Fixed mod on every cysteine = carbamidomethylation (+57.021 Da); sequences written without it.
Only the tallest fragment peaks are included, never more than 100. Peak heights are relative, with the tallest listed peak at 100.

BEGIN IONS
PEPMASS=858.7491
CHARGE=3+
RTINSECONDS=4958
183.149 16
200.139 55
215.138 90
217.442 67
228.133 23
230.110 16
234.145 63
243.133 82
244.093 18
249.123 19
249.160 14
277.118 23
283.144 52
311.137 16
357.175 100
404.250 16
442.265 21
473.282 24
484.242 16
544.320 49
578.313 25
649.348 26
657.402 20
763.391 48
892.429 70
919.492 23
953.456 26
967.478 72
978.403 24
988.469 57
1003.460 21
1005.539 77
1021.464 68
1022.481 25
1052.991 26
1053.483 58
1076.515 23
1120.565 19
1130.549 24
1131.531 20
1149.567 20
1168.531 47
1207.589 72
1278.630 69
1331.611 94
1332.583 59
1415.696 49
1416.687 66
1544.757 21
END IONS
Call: IENIEATMQEHASDYGQLAGLQR
Confidence: 0.99
Precursor mass error: +2.9 ppm | Explained intensity: 37% | Cleavages seen: 13 of 22 | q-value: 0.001 | Source protein: ABC-F family ATP-binding cassette domain-containing protein (IGS65_003650, A0AAX1K5J2)
Identified fragments: 215.138 is a2 | 243.133 is b2 | 357.175 is b3 | 473.282 is y4 | 544.320 is y5 | 657.402 is y6 | 988.469 is y18++ | 1005.539 is y9 | 1052.991 is y19++ | 1120.565 is y10 | 1207.589 is y11 | 1278.630 is y12 | 1415.696 is y13 | 1544.757 is y14
Probably co-isolated: YVKEYGINYIYFEENASSAVSK, charge 3, m/z 858.75; its peaks: 234.145 is y2 | 404.250 is y4 | 578.313 is y6 | 649.348 is y7 | 763.391 is y8 | 892.429 is y9 | 1130.549 is b9 | 1331.611 is y12

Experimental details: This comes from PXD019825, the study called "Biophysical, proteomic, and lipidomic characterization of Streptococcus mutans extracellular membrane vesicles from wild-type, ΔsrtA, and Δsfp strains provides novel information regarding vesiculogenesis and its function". Source species: Streptococcus mutans serotype C. Conditions of this sample: material: cytoplasmic membrane; medium: Terleckyj defined medium; genotype: srtA deletion. Digestion of the proteins employed trypsin. Instrument = Q Exactive HF.